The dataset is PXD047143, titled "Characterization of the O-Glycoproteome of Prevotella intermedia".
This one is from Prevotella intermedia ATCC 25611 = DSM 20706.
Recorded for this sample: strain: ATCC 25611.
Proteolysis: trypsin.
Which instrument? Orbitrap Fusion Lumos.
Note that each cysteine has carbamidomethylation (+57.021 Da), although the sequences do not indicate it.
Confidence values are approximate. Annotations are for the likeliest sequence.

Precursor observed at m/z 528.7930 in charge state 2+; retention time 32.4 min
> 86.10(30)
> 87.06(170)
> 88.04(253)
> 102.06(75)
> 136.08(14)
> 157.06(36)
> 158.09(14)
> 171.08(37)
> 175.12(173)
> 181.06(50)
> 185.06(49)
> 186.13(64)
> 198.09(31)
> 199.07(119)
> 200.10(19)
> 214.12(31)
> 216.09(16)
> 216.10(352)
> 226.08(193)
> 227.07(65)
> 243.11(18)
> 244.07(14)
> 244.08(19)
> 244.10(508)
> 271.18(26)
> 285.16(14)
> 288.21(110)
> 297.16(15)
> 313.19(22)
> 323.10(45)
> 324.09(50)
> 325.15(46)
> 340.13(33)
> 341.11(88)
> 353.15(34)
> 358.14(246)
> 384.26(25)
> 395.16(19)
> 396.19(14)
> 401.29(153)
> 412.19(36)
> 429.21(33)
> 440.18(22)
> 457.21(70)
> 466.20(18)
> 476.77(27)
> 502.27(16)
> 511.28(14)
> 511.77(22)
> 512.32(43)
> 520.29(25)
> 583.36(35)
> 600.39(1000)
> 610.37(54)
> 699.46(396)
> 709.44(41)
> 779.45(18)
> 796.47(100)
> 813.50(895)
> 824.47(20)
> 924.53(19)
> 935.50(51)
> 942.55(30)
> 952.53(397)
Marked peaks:
175.12 → y(1)
288.21 → y(2)
401.29 → y(3)
600.39 → y(5)
699.46 → y(6)
813.50 → y(7)
942.55 → y(8)
244.10 → b(2)
358.14 → b(3)
457.21 → b(4)
158.09 → y(1)-NH3
271.18 → y(2)-NH3
384.26 → y(3)-NH3
512.32 → y(4)-NH3
583.36 → y(5)-NH3
796.47 → y(7)-NH3
924.53 → y(8)-H2O
226.08 → b(2)-H2O
227.07 → b(2)-NH3
340.13 → b(3)-H2O
341.11 → b(3)-NH3
440.18 → b(4)-NH3
87.06 → a(1)
216.10 → a(2)
429.21 → a(4)
520.29 → p-NH3^2+
186.13 → int. NV-CO
200.10 → int. AQ
214.12 → int. NV
285.16 → int. NVA
313.19 → int. AQL
86.10 → immonium L/I
102.06 → immonium E
Proposed peptide: NENVAQLLR
ID confidence: very high
Modified residues: none | Monoisotopic mass: 1055.5724 Da | Precursor mass error: -0.9 ppm | Explained intensity: 76% | Bond coverage: 7 of 8 | Residues whose order the peaks leave open: A5-Q6